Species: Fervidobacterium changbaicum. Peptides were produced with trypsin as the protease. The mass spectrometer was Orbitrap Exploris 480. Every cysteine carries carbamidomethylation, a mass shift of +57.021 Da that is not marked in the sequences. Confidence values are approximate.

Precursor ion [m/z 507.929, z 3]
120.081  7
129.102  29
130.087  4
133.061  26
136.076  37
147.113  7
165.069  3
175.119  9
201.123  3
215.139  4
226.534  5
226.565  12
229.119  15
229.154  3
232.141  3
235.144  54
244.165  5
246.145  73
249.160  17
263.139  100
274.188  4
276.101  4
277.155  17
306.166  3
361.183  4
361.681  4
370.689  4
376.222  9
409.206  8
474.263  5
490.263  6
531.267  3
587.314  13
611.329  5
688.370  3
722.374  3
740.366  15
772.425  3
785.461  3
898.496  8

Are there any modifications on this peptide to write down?
Yes, it has oxidation on M1.

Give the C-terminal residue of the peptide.
Arginine, i.e. R.

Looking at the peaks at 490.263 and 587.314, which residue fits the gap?
Gap of 97.051 observed, consistent with residue mass 97.053 for proline (P).

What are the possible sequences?
M(ox)QGYKPLTPSEVR (confidence 99%)

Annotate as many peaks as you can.
136.08 = Y immonium, 175.12 = y1, 274.19 = y2, 276.10 = b2, 409.21 = b7-NH3^2+, 490.26 = y4, 587.31 = y5, 688.37 = y6, 898.50 = y8

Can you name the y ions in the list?
y1, y2, y4, y5, y6 and y8.